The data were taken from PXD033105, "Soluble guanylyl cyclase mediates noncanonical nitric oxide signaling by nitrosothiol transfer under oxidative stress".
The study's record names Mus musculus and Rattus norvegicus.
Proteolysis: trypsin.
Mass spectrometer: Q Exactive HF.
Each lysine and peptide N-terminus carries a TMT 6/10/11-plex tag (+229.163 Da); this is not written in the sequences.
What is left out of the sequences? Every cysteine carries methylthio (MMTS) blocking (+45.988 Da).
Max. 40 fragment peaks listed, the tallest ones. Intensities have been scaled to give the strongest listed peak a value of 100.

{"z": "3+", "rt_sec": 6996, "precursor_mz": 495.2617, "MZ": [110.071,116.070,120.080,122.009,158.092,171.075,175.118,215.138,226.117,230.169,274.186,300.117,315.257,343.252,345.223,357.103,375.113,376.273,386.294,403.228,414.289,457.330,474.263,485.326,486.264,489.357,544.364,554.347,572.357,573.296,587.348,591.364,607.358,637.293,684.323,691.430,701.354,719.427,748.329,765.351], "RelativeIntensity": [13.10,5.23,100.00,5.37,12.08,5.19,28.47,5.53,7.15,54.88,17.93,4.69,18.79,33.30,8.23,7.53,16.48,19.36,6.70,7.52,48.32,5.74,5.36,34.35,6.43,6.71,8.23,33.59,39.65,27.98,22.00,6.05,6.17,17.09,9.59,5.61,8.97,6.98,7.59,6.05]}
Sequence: LAASFQSM(+15.99)EVR (99%)
Theoretical neutral mass: 1482.7704 Da | Precursor mass error: -4.8 ppm | Matched intensity: 78% | Cleavages seen: 9 of 10 | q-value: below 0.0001
Assigned peaks: 175.118 -> y_1; 274.186 -> y_2; 403.228 -> y_3; 637.293 -> y_5; 765.351 -> y_6; 343.252 -> b_1; 414.289 -> b_2; 485.326 -> b_3; 572.357 -> b_4; 719.427 -> b_5; 158.092 -> y_1-NH3; 486.264 -> y_4-CH4SO; 573.296 -> y_5-CH4SO; 701.354 -> y_6-CH4SO; 748.329 -> y_6-NH3; 554.347 -> b_4-H2O; 315.257 -> a_1; 386.294 -> a_2; 457.330 -> a_3; 544.364 -> a_4; 691.430 -> a_5; 120.080 -> F immonium; 230.169 -> tag ion